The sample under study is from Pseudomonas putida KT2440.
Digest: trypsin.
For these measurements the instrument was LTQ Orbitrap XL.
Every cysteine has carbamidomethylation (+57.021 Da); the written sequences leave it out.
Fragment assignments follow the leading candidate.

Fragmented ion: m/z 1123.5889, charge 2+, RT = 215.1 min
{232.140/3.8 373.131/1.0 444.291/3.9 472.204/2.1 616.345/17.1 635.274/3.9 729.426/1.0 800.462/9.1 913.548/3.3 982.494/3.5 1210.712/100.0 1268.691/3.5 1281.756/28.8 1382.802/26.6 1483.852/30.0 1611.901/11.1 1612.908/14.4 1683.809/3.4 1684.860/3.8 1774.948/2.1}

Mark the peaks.
- 232.140: y(2) +GR
- 444.291: y(4) +VI
- 616.345: y(6) +GD
- 729.426: y(7) +I
- 800.462: y(8) +A
- 913.548: y(9) +L
- 1210.712: y(12) +PSI
- 1281.756: y(13) +A
- 1382.802: y(14) +T
- 1483.852: y(15) +T
- 1611.901: y(16) +Q
- 472.204: b(4)
- 635.274: b(5) +Y
- 1612.908: y(16) 13C

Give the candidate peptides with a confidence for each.
VDEQYQTTAPSILAIGDVIGR
Confidence: confident

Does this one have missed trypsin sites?
None were missed.

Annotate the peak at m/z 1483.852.
It is y(15) at m/z 1483.852: the last 15 residues (TTAPSILAIGDVIGR), charge 1+.